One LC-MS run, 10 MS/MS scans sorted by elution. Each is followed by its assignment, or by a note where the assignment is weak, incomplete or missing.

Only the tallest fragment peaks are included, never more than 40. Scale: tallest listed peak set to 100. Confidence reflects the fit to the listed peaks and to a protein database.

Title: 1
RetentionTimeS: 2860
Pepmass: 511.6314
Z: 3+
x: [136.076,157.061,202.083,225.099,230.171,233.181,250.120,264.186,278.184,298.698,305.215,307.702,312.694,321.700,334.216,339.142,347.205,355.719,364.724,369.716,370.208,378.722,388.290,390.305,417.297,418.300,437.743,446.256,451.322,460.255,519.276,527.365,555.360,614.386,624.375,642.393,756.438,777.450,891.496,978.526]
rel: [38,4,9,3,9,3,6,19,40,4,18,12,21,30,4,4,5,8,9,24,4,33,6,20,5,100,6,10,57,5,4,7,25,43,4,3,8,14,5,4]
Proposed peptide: (+304.21)-LHSNYYK(+304.21)
Posterior probability: 99%
Modified residues: a TMTpro tag on the N-terminus and a TMTpro tag on K7; Formula: C59[13C]14H111N13[15N]4O18; Stretches of unproven order: none
Fragment ions:
136.076  immonium Y
202.083  int SN
225.099  int HS
278.184  b2++
305.215  intact tag
312.694  b3-H2O++
321.700  b3++
339.142  int HSN
369.716  b4-H2O++
370.208  b4-NH3++
378.722  b4++
390.305  a1
418.300  b1
451.322  y1
460.255  b5++
527.365  a2
555.360  b2
614.386  y2
624.375  b3-H2O
642.393  b3
756.438  b4
777.450  y3
891.496  y4
978.526  y5

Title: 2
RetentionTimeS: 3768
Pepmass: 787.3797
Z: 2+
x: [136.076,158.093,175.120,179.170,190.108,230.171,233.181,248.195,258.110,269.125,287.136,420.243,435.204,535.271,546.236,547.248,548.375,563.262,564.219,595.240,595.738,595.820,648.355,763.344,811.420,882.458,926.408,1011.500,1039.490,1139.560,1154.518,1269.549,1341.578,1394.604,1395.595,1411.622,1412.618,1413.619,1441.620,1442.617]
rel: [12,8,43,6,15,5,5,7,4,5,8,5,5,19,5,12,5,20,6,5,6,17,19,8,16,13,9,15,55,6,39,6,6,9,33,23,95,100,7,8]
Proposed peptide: (+304.21)-DDLYAEQMER
Posterior probability: 99%
Modified residues: a TMTpro tag on the N-terminus; Formula: C60[13C]7H105N15[15N]2O24S; Stretches of unproven order: M8-E9
Fragment ions:
136.076  immonium Y
158.093  y1-NH3
175.120  y1
258.110  int EQ
287.136  y2-NH3
420.243  b1
435.204  y3
535.271  b2
546.236  y4-NH3
563.262  y4
648.355  b3
763.344  y6
811.420  b4
882.458  b5
926.408  y7
1011.500  b6
1039.490  y8
1139.560  b7
1154.518  y9

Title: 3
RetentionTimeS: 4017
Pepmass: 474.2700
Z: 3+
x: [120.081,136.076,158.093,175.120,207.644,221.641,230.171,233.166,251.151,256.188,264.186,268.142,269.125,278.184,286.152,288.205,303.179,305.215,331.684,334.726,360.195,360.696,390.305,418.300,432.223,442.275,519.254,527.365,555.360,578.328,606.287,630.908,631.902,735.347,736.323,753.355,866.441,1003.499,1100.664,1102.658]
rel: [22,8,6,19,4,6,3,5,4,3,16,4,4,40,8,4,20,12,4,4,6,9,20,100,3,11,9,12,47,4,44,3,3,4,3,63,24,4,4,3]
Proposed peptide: (+304.21)-LHLFSSEQR
Posterior probability: 99%
Modified residues: a TMTpro tag on the N-terminus; Formula: C57[13C]7H102N16[15N]2O18; Stretches of unproven order: none
Fragment ions:
120.081  immonium F
158.093  y1-NH3
175.120  y1
251.151  int HL
278.184  b2++
286.152  y2-NH3
303.179  y2
305.215  intact tag
334.726  b3++
390.305  a1
418.300  b1
432.223  y3
519.254  y4
527.365  a2
555.360  b2
606.287  y5
735.347  y6-H2O
736.323  y6-NH3
753.355  y6
866.441  y7
1003.499  y8

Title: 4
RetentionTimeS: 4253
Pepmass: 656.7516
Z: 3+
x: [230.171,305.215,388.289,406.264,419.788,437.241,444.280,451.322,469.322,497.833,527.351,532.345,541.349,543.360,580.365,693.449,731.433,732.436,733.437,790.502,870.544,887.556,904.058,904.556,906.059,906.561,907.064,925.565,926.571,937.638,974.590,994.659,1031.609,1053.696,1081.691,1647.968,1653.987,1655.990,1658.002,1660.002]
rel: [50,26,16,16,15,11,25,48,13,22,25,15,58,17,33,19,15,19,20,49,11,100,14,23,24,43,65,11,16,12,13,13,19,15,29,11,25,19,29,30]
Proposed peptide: (+304.21)-TK(+304.21)VGSPPLEK(+304.21)
Posterior probability: 99%
Modified residues: a TMTpro tag on the N-terminus, a TMTpro tag on K2 and a TMTpro tag on K10; Formula: C71[13C]21H157N15[15N]6O24; Stretches of unproven order: none
Fragment ions:
305.215  intact tag
406.264  b1
419.788  b2++
437.241  int PPLE
444.280  y5++
451.322  y1
469.322  b3++
497.833  b4++
532.345  b5-H2O++
541.349  b5++
580.365  y2
693.449  y3
790.502  y4
887.556  y5
937.638  b3
974.590  y6
994.659  b4
1031.609  y7
1053.696  a5
1081.691  b5

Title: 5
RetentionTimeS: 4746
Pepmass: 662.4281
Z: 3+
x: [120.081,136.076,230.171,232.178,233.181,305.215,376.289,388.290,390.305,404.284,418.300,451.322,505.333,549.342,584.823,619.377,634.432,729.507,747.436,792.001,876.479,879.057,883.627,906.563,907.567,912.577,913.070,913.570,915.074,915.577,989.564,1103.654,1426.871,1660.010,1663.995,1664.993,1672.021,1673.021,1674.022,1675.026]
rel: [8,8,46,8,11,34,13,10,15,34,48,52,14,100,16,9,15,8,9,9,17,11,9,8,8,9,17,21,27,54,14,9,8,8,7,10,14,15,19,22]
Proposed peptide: (+304.21)-VTNQELLK(+304.21)K(+304.21)
Posterior probability: 99%
Modified residues: a TMTpro tag on the N-terminus, a TMTpro tag on K8 and a TMTpro tag on K9; Formula: C71[13C]21H160N16[15N]6O24; Stretches of unproven order: none
Fragment ions:
305.215  intact tag
376.289  a1
404.284  b1
451.322  y1
505.333  b2
619.377  b3
747.436  b4
876.479  b5
883.627  y2
989.564  b6

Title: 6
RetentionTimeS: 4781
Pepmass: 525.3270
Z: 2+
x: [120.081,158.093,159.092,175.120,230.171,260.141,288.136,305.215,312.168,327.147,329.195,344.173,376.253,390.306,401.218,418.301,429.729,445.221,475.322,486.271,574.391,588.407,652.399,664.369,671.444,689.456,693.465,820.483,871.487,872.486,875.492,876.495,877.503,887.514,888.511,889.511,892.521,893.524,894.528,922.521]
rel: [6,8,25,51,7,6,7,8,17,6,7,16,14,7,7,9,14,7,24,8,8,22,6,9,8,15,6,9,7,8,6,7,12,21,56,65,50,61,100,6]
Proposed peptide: (+304.21)-IVGFPGR
Posterior probability: 90%
Modified residues: a TMTpro tag on the N-terminus; Formula: C43[13C]7H81N11[15N]2O11; Stretches of unproven order: V2-G3, P5-G6
Fragment ions:
120.081  immonium F
158.093  y1-NH3
175.120  y1
305.215  intact tag
312.168  y3-NH3
329.195  y3
390.306  a1
418.301  b1
574.391  b3

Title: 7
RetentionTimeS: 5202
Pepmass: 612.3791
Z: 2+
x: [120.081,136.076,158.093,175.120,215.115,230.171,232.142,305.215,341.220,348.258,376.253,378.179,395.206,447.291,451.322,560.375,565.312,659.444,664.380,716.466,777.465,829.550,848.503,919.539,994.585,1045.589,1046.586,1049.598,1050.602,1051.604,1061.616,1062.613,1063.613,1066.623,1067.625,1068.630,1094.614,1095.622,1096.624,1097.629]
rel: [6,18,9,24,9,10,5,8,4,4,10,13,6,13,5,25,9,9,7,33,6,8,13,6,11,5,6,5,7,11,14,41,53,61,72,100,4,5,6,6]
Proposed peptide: (+304.21)-AALVGIYGR
Posterior probability: 99%
Modified residues: a TMTpro tag on the N-terminus; Formula: C50[13C]7H95N13[15N]2O14; Stretches of unproven order: none
Fragment ions:
136.076  immonium Y
158.093  y1-NH3
175.120  y1
215.115  y2-NH3
232.142  y2
305.215  intact tag
341.220  int ALVG
348.258  a1
376.253  b1
378.179  y3-NH3
395.206  y3
447.291  b2
560.375  b3
565.312  y5
659.444  b4
664.380  y6
716.466  b5
777.465  y7
829.550  b6
848.503  y8

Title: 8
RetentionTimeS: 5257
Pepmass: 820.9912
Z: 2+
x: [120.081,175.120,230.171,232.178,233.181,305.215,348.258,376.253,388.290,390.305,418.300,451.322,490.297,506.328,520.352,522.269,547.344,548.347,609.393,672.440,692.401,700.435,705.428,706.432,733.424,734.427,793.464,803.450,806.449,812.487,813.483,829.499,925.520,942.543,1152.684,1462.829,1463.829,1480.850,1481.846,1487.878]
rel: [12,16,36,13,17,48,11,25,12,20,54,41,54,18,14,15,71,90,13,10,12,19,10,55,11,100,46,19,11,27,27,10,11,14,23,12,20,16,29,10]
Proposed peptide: (+304.21)-ANPIQGFSAK(+304.21)
Posterior probability: 99%
Modified residues: a TMTpro tag on the N-terminus and a TMTpro tag on K10; Formula: C62[13C]14H123N15[15N]4O20; Stretches of unproven order: P3-I4, G6-F7, S8-A9
Fragment ions:
120.081  immonium F
305.215  intact tag
348.258  a1
376.253  b1
451.322  y1
490.297  b2
609.393  y3
672.440  a4
700.435  b4
813.483  y5

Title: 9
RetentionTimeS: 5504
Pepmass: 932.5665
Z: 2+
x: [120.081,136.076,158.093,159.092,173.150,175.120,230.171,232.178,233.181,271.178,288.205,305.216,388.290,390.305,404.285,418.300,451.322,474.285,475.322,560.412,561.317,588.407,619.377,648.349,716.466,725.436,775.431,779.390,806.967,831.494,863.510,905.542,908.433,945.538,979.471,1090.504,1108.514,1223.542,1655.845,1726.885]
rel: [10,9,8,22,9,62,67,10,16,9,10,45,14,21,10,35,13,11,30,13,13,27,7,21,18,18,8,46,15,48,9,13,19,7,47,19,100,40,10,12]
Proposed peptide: (+304.21)-QNLDGLLNQLK(+304.21)
Posterior probability: 70%
Fragment ions:
305.216  intact tag
451.322  y1
775.431  b4
945.538  b6

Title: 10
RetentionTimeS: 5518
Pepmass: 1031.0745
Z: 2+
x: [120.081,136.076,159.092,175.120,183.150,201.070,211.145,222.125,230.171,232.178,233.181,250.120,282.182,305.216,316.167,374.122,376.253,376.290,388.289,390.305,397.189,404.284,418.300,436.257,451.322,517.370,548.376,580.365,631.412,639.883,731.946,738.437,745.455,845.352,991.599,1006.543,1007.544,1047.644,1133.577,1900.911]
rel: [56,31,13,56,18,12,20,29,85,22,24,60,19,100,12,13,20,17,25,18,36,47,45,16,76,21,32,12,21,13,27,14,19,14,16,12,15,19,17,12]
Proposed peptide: (+304.21)-LQANFFEMDIPK(+304.21)
Posterior probability: 55%
Fragment ions:
120.081  immonium F
305.216  intact tag
390.305  a1
418.300  b1
451.322  y1
548.376  y2
1007.544  b6-H2O

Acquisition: Species sampled: Mus musculus. The study examines how protein solubility in mouse cerebellum changes with age, profiling soluble and insoluble (insolubilome) tissue fractions. Samples were pooled in one 18-plex TMT set, and each run is one basic pH reverse phase fraction of that pooled mix. Sample conditions: run type: fraction series; material: cerebellum; fraction: 20. The proteins were cleaved with trypsin. Data were collected with HCD fragmentation on Orbitrap Exploris 480.